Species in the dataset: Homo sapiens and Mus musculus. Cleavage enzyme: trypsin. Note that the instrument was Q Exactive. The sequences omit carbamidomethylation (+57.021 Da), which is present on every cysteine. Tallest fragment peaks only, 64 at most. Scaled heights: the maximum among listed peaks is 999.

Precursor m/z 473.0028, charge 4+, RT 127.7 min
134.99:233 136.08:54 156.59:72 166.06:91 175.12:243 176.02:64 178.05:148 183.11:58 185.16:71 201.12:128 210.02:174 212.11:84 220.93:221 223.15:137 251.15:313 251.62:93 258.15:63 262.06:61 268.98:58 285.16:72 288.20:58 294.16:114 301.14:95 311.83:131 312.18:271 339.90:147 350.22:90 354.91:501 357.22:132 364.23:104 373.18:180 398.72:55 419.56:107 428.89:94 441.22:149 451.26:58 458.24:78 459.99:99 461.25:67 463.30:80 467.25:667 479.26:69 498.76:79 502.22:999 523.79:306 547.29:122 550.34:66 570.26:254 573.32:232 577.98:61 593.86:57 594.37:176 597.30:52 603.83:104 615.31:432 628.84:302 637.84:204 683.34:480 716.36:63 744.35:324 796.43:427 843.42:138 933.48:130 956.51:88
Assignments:
m/z 175.12: y1
m/z 312.18: y2
m/z 156.59: y2(2+)
m/z 441.22: y3
m/z 570.26: y4
m/z 683.34: y5
m/z 796.43: y6
m/z 398.72: y6(2+)
m/z 933.48: y7
m/z 467.25: y7(2+)
m/z 311.83: y7(3+)
m/z 523.79: y8(2+)
m/z 573.32: y9(2+)
m/z 637.84: y10(2+)
m/z 258.15: b2
m/z 373.18: b3
m/z 502.22: b4
m/z 251.62: b4(2+)
m/z 615.31: b5
m/z 744.35: b6
m/z 843.42: b7
m/z 956.51: b8
m/z 547.29: b9(2+)
m/z 603.83: b10(2+)
m/z 212.11: y3-H2O(2+)
m/z 458.24: y7-H2O(2+)
m/z 628.84: y10-H2O(2+)
m/z 597.30: b5-H2O
m/z 223.15: IH-CO internal
m/z 251.15: IH internal
m/z 350.22: VIH internal
m/z 364.23: IHL internal
m/z 463.30: VIHL internal
m/z 479.26: EVIH internal
Assignment: TRDELEVIHLIEEHR
ID confidence: 99%
Theoretical neutral mass: 1887.9803 Da | Error: +1.0 ppm | Intensity explained: 69% | Bonds covered: 13 of 14 | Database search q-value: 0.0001 | Protein match: RNA-binding protein RO60 (RO60, P10155) | Protein's organism: Homo sapiens